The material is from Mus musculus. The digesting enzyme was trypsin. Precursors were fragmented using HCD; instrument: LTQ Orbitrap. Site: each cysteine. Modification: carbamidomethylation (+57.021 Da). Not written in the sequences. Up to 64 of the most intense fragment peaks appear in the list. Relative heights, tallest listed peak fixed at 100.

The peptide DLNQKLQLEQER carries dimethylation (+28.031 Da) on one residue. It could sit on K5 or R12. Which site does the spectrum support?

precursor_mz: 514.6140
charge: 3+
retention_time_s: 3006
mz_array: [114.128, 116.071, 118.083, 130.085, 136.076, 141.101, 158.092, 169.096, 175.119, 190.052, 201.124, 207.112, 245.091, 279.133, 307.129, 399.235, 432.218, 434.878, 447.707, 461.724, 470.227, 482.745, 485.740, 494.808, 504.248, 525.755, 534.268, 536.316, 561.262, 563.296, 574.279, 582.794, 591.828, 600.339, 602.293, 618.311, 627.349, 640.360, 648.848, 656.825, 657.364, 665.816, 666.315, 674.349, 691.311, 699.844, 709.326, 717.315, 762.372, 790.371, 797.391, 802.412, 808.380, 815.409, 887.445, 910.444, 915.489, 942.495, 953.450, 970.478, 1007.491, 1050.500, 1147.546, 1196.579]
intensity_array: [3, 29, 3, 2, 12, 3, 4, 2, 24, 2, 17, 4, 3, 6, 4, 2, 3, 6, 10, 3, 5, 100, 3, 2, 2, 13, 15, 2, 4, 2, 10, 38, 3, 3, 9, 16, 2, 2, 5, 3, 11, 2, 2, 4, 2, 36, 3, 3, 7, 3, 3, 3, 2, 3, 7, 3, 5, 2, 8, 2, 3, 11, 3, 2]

Putting the modification on K5 matches y1 at 175.119, y5 at 674.349 and y7 at 915.489; putting it on R12 does not. The modification is assigned to K5: DLNQK(me2)LQLEQER.

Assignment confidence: probable, 90%
Ion assignments:
  158.092 y1-17
  175.119 y1
  201.124 a2
  432.218 y3
  536.316 y8^2
  561.262 y4
  591.828 y9-17^2
  600.339 y9^2
  627.349 b5
  648.848 y10-17^2
  657.364 y10^2
  674.349 y5
  802.412 y6
  915.489 y7